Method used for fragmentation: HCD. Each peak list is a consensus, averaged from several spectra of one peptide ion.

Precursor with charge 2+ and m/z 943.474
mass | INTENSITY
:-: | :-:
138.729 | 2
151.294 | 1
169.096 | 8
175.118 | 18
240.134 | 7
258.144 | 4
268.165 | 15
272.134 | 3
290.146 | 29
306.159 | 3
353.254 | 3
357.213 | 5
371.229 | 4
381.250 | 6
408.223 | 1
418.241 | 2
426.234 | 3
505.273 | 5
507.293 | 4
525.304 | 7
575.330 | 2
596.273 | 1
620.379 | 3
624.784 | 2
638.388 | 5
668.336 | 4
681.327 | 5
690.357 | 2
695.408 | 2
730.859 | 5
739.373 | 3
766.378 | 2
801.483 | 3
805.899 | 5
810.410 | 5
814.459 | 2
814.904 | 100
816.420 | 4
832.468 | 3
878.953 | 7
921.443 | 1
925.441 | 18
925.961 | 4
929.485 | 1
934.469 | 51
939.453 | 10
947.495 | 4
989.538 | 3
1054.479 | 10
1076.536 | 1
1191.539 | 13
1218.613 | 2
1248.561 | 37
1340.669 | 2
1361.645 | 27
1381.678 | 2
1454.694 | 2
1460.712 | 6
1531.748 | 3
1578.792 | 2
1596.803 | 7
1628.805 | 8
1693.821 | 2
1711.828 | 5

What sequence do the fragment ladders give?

A neutral mass of 1884.933 Da follows from the precursor at m/z 943.474 with charge 2+.

y ladder (C-terminus first), start = water + proton (19.018):
y1 175.118: +156.100 = R
y2 290.146: +115.028 = possibly D
y3 418.241: +128.095 = K
y4 505.273: +87.032 = S
y5 668.336: +163.063 = Y
y6 739.373: +71.037 = A
y7 810.410: +71.037 = A
y8 939.453: +129.043 = E
y9 1054.479: +115.026 = D
y10 1191.539: +137.060 = H
y11 1248.561: +57.022 = G
y12 1361.645: +113.084 = L/I
y13 1460.712: +99.067 = V
y14 1531.748: +71.036 = A
y15 1628.805: +97.057 = P
From the final y ion to the full peptide (MH+): 257.14 = a gap, perhaps A + W, or E + K, or R + T

The b-ion series, read from the N-terminus, with a start of 1.007 (one proton):
b2 258.144: +257.137 = a gap, perhaps E + K, or R + T
b4 426.234: +168.090 = a gap, perhaps A + P
b5 525.304: +99.070 = V
b6 638.388: +113.084 = L/I
b7 695.408: +57.020 = G
b8 832.468: +137.060 = H
b9 947.495: +115.027 = D
b10 1076.536: +129.041 = E
b12 1218.613: +142.077 = possibly A + A
b13 1381.678: +163.065 = Y
b15 1596.803: +215.125 = a gap, perhaps K + S
b16 1711.828: +115.025 = possibly D
Remainder from the last b ion to MH+ minus water: 156.10 = R

So far the sequence reads [257.137 Da]PAVLGHDEAAYSK[115.025 Da]R, with masses in place of the unread parts. Each L may be isoleucine.

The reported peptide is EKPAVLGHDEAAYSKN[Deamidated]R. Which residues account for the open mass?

257.137: EK, 257.138 by calculation
115.025: N[Deamidated], 115.027 by calculation
Its calculated mass is 1884.933 Da, and the precursor gives 1884.933.

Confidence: almost certain
Fragment assignments: 175.118 [y1], 290.146 [y2], 418.241 [y3], 505.273 [y4], 668.336 [y5], 739.373 [y6], 810.410 [y7], 939.453 [y8], 1054.479 [y9], 1191.539 [y10], 596.273 [y10++], 1248.561 [y11], 624.784 [y11++], 1361.645 [y12], 681.327 [y12++], 1460.712 [y13], 730.859 [y13++], 1531.748 [y14], 766.378 [y14++], 1628.805 [y15], 814.904 [y15++], 878.953 [y16++], 258.144 [b2], 426.234 [b4], 525.304 [b5], 638.388 [b6], 695.408 [b7], 832.468 [b8], 947.495 [b9], 1076.536 [b10], 1218.613 [b12], 1381.678 [b13], 1596.803 [b15], 1711.828 [b16], 272.134 [y2-H2O], 921.443 [y8-H2O], 805.899 [y15-H2O++], 240.134 [b2-H2O], 408.223 [b4-H2O], 507.293 [b5-H2O], 620.379 [b6-H2O], 814.459 [b8-H2O], 929.485 [b9-H2O], 1578.792 [b15-H2O], 1693.821 [b16-H2O], 934.469 [p-H2O++], 169.096 [int. PA], 268.165 [int. PAV], 381.250 [int. PAVL], 575.330 [int. PAVLGH]